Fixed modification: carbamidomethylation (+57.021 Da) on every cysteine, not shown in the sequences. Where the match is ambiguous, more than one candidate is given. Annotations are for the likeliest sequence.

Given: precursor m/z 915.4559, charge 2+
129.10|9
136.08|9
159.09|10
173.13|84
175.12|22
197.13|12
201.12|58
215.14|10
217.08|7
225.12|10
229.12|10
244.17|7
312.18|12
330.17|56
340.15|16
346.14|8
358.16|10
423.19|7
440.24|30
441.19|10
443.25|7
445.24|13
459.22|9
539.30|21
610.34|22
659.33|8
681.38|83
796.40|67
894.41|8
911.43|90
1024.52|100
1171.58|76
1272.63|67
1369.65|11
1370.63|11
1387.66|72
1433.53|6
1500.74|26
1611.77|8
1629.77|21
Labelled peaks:
y1 +R: 175.12
y2 +H: 312.18
y3 +Q: 440.24
y4 +V: 539.30
y5 +A: 610.34
y6 +A: 681.38
y7 +D: 796.40
y8 +D: 911.43
y9 +L: 1024.52
y10 +F: 1171.58
y11 +T: 1272.63
y12 +D: 1387.66
y13 +L: 1500.74
y14 +E: 1629.77
b2 +TV: 201.12
b3 +E: 330.17
b4 +L: 443.25
y8-NH3: 894.41
y12-H2O: 1369.65
y12-NH3: 1370.63
y14-H2O: 1611.77
a2: 173.13
int. DT: 217.08
int. VE: 229.12
int. ELD-H2O: 340.15
int. ELD: 358.16
Peptide: TVELDTFLDDAAVQHR (confidence 99%)
Modifications: none; Elemental formula: C79H124N22O28; Precursor error: +0.9 ppm; Matched intensity: 89%; Bond coverage: 14 of 15; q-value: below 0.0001; Protein: Actin-modulator (MEDL_13851, A0A8S3QXW2); Protein's organism: Mytilus edulis; Precursor neutral mass: 1828.897 Da; Order not fixed by the main ion series: T1-V2

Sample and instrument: Sample organism: Mytilus edulis. Conditions of this sample: material: digestive gland mitochondria; extract: phosphoprotein enrichment; treatment: normoxic control. For digestion, trypsin was used. Spectra from Q Exactive.